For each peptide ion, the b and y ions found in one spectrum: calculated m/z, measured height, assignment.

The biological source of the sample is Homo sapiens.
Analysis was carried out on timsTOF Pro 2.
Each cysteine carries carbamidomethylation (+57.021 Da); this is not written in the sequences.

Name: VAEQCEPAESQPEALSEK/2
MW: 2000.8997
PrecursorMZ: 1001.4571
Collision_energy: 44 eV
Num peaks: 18
363.187 594 y3
428.214 999 b4
476.271 599 y4
547.309 389 y5
588.245 999 b5
676.351 497 y6
717.287 466 b6
773.404 379 y7
814.340 492 b7
885.377 338 b8
988.495 241 y9
1014.420 184 b9
1101.452 415 b10
1117.537 256 y10
1285.627 512 y12
1414.670 261 y13
1526.643 143 b14
1574.700 138 y14

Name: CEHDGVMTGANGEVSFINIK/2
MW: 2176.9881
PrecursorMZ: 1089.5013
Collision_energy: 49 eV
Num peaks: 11
374.240 892 y3
427.139 511 b3
542.166 634 b4
634.392 303 y5
698.256 999 b6
721.424 376 y6
820.493 354 y7
829.297 488 b7
930.344 56 b8
1006.557 337 y9
1058.403 62 b10

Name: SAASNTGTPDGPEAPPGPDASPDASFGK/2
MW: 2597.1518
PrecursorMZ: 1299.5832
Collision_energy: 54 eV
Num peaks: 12
438.235 999 y4
624.299 636 y6
690.305 74 b8
721.352 553 y7
808.384 619 y8
879.421 842 y9
902.385 660 b10
959.406 685 b11
1148.522 751 y12
1185.502 355 b13
1256.539 627 b14
1342.627 578 y14

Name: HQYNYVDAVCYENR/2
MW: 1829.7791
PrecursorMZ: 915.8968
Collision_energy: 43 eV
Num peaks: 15
266.125 396 b2
429.188 698 b3
581.268 534 y4
706.294 48 b5
741.298 999 y5
805.363 798 b6
840.367 270 y6
911.404 460 y7
920.390 280 b7
991.427 196 b8
1026.431 280 y8
1090.495 233 b9
1125.499 164 y9
1288.563 455 y10
1402.606 365 y11

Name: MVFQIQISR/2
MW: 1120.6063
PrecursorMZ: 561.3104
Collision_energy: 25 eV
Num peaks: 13
231.116 423 b2
262.151 462 y2
375.235 204 y3
378.185 504 b3
503.294 999 y4
506.243 213 b4
616.378 398 y5
619.327 394 b5
744.436 346 y6
747.386 262 b6
891.505 504 y7
947.502 372 b8
990.573 417 y8

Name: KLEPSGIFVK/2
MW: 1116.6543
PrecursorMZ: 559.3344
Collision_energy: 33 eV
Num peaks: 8
371.229 465 b3
393.250 396 y3
612.335 586 b6
650.387 545 y6
725.419 597 b7
747.440 999 y7
971.556 235 b9
989.567 385 y9

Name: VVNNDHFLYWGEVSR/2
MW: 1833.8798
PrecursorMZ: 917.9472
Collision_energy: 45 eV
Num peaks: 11
313.187 675 b3
361.219 878 y3
547.283 661 y5
679.316 709 b6
733.363 607 y6
826.384 803 b7
896.426 520 y7
939.468 776 b8
1009.510 999 y8
1156.579 479 y9
1293.637 513 y10

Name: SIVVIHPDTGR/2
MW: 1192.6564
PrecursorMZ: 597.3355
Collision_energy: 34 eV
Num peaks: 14
201.123 70 b2
300.192 149 b3
333.188 173 y3
399.260 153 b4
448.215 128 y4
512.344 117 b5
545.268 999 y5
649.403 77 b6
682.327 515 y6
795.411 114 y7
861.483 92 b8
894.479 213 y8
962.531 102 b9
993.548 81 y9

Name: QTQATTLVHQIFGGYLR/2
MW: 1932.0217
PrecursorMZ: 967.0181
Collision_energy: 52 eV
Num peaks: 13
429.209 964 b4
530.257 306 b5
565.309 611 y5
712.378 464 y6
825.462 999 y7
843.457 282 b8
953.520 394 y8
980.516 458 b9
1090.579 253 y9
1108.575 517 b10
1189.648 306 y10
1403.779 552 y12
1504.827 423 y13

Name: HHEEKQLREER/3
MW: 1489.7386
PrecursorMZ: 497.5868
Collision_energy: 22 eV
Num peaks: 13
267.109 171 b4 2+
275.125 228 b2
404.168 236 b3
479.775 222 y7 2+
533.210 312 b4
544.296 113 y8 2+
608.818 568 y9 2+
658.821 102 b10 2+
677.347 999 y10 2+
830.448 117 y6
958.543 66 y7
1087.585 106 y8
1216.628 110 y9

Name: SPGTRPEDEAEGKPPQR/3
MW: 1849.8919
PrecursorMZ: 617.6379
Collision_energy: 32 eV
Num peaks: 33
303.178 114 y2
313.193 111 y5 2+
341.703 110 y6 2+
343.161 72 b4
400.230 244 y3
406.225 97 y7 2+
420.696 107 b8 2+
441.743 110 y8 2+
485.217 201 b9 2+
497.283 999 y4
499.262 22 b5
506.265 93 y9 2+
520.736 75 b10 2+
563.778 99 y10 2+
585.257 92 b11 2+
625.378 69 y5
676.826 136 y12 2+
677.815 91 b13 2+
682.399 153 y6
725.358 62 b7
726.342 92 b14 2+
754.876 103 y13 2+
811.442 171 y7
833.911 99 y15 2+
838.897 86 b16 2+
840.385 143 b8
882.437 101 y16 2+
969.427 98 b9
1011.522 36 y9
1040.464 67 b10
1169.507 62 b11
1226.528 82 b12
1352.644 36 y12

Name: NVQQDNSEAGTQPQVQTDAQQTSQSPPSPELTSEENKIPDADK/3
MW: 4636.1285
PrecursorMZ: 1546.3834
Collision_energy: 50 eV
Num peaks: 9
545.257 610 y5
786.436 623 y7
983.984 999 y18 2+
986.417 503 b9
1027.500 959 y19 2+
1245.596 60 y11
1272.545 751 b12
1497.656 261 b14
1685.823 804 y15

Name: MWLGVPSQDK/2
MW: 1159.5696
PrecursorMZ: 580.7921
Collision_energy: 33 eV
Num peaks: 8
262.140 373 y2
477.230 311 y4
488.233 502 b4
574.283 999 y5
673.352 521 y6
730.373 330 y7
843.457 464 y8
1029.536 411 y9